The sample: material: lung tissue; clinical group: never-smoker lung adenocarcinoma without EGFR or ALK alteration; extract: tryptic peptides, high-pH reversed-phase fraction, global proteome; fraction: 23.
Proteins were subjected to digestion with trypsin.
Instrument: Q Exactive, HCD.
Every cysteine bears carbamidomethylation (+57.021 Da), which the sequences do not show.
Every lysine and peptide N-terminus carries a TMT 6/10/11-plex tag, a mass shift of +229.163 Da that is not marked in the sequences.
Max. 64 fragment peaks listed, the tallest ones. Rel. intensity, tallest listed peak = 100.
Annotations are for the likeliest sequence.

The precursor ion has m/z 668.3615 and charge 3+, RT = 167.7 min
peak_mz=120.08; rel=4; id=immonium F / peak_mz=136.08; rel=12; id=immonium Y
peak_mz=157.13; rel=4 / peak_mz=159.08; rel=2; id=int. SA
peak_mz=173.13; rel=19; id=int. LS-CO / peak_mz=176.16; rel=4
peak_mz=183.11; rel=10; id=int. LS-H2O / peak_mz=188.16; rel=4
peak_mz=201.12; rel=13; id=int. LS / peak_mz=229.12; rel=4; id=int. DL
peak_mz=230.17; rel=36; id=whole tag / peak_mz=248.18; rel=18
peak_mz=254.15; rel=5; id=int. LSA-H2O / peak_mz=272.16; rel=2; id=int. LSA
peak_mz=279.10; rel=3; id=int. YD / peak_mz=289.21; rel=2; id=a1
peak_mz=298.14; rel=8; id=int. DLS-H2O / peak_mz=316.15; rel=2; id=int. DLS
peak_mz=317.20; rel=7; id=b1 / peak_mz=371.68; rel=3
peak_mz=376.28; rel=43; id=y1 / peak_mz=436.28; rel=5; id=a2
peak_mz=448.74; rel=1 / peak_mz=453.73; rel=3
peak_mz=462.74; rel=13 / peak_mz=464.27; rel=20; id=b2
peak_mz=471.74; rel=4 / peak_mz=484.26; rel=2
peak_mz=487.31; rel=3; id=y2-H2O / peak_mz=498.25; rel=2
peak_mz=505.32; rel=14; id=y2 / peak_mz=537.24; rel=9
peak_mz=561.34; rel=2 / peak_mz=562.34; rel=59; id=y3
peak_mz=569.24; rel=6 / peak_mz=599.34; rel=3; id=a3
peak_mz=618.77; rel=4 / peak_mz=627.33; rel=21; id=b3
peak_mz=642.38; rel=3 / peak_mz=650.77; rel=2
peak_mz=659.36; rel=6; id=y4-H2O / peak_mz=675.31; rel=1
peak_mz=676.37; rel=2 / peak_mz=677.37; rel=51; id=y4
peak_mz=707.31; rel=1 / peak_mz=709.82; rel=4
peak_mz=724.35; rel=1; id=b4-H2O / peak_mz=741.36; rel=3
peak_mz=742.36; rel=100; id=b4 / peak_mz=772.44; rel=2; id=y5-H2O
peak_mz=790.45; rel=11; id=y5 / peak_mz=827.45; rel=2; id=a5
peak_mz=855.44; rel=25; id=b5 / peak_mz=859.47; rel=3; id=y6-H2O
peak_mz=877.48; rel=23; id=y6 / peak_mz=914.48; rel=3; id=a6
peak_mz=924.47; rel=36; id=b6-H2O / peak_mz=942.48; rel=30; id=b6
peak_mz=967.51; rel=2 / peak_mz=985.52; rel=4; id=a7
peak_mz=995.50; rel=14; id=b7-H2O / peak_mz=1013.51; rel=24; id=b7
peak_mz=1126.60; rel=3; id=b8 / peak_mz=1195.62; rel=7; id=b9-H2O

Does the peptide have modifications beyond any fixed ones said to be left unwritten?
No.

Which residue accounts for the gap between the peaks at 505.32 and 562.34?
The step is 57.02; glycine (G) has residue mass 57.02 and matches it.

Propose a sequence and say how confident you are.
SFYDLSAISLDGEK
ID confidence: almost certain, 99%